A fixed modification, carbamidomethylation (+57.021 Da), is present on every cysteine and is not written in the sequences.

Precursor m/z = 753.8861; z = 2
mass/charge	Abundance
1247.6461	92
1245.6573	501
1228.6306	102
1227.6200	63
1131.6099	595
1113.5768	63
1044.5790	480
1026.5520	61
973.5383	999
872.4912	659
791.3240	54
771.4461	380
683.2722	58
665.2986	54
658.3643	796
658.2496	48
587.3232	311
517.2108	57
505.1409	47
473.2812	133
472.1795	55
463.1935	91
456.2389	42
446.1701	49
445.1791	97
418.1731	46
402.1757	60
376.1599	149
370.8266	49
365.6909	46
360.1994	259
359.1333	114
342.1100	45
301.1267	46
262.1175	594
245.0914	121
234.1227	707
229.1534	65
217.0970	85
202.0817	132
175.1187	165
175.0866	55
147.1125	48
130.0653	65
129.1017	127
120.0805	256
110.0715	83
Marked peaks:
- 973.5383: y9
- 658.3643: y6
- 234.1227: a2
- 872.4912: y8
- 1131.6099: y11
- 262.1175: b2
- 1245.6573: y12
- 1044.5790: y10
- 771.4461: y7
- 587.3232: y5
- 360.1994: y3
- 120.0805: imm(F)
- 175.1187: y1
- 376.1599: b3
- 473.2812: y4
- 202.0817: internal NS
- 245.0914: b2-NH3
- 359.1333: b3-NH3
- 1228.6306: y12-NH3
- 445.1791: b4-H2O
- 463.1935: b4
- 1026.5520: y10-H2O
- 517.2108: b5-NH3
- 446.1701: b4-NH3
Shortlist:
  NFNSATTIANLGQR, 0.99
Precursor mass error: -0.7 ppm; Bond coverage: 11 of 13; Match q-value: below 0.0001; Protein: YIEGIA domain-containing protein (BATR1942_09300, A0ABN3ZDC6); Location: 206-219; Observed mass: 1505.758 Da; Order taken from the database: N1-F2, G12-Q13

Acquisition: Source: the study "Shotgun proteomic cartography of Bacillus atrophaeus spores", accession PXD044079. The sample was sourced from Bacillus atrophaeus ATCC 9372. Sample details: strain: ATCC 9372; material: spores; extract: SDS-PAGE single band, trypsin digest. Proteolysis: trypsin. Instrument = Q Exactive HF.